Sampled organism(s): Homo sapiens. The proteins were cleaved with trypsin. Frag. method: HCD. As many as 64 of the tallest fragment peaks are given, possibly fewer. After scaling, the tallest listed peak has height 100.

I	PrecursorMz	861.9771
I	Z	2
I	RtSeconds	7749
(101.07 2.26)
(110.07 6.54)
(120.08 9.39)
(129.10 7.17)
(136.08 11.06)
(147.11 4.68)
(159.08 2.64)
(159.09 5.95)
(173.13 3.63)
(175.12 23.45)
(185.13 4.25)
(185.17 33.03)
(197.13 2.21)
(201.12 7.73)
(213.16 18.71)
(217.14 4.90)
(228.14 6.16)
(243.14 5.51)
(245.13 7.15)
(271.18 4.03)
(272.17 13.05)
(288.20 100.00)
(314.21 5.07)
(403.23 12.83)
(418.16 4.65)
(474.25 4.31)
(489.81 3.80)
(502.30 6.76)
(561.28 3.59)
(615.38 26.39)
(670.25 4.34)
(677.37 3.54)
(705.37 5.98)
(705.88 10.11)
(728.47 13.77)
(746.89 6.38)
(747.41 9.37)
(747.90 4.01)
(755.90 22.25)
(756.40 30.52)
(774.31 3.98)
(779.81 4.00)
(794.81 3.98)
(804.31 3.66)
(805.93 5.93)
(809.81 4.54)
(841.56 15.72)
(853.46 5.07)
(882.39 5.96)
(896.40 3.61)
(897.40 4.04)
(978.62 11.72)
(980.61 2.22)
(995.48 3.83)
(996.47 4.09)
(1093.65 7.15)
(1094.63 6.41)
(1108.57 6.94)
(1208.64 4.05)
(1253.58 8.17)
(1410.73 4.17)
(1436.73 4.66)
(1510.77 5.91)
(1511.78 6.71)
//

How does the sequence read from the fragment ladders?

The neutral mass calculated from the precursor m/z 861.9771 and charge 2+ is 1721.940 Da.

From a start of water plus a proton (19.018), the y ions read from the C-terminal end:
y1 175.12: +156.10 = R
y2 288.20: +113.08 = L/I
y3 403.23: +115.03 = D
y4 502.30: +99.07 = V
y5 615.38: +113.08 = L/I
y6 728.47: +113.09 = L/I
y7 841.56: +113.09 = L/I
y8 978.62: +137.06 = H
y9 1093.65: +115.03 = a gap consistent with D
Last y ion to MH+: 629.30 = a stretch of undetermined residues

b ladder as read from the N-terminus, with a proton (1.007) as the base:
b2 213.16: +212.15 = possibly L/I + V
b3 314.21: +101.05 = T
b(n) 882.39: +568.18 = a stretch of undetermined residues
b(n) 995.48: +113.09 = L/I
b(n) 1108.57: +113.09 = L/I

Joining the ladders at b 314.21 and y 1093.65: 316.09 = a stretch of undetermined residues

Together the steps give <212.15>T<316.09><115.03>HLLLVDLR, with each open stretch written as its mass. L stands for leucine or isoleucine, which have the same mass.

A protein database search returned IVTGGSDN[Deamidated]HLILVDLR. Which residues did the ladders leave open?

212.15 Da is IV, whose residues add up to 212.152.
316.09 Da is GGSD, whose residues add up to 316.102.
115.03 Da is N[Deamidated], whose residues add up to 115.027.
Total: 1721.931 Da calculated, 1721.940 Da from the precursor.

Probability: 99%
Explained peaks: 110.07: imm(H), 159.08: int TG, 173.13: int VT-28, 175.12: y1, 185.17: a2, 201.12: int VT, 213.16: b2, 271.18: y2-17, 288.20: y2, 314.21: b3, 403.23: y3, 489.81: y8(2+), 502.30: y4, 615.38: y5, 705.37: y13(2+), 728.47: y6, 746.89: y14-18(2+), 755.90: y14(2+), 756.40: y14(2+) 13C, 841.56: y7, 853.46: prec-17(2+), 882.39: b9, 978.62: y8, 995.48: b10, 1093.65: y9, 1108.57: b11, 1510.77: y14, 1511.78: y14 13C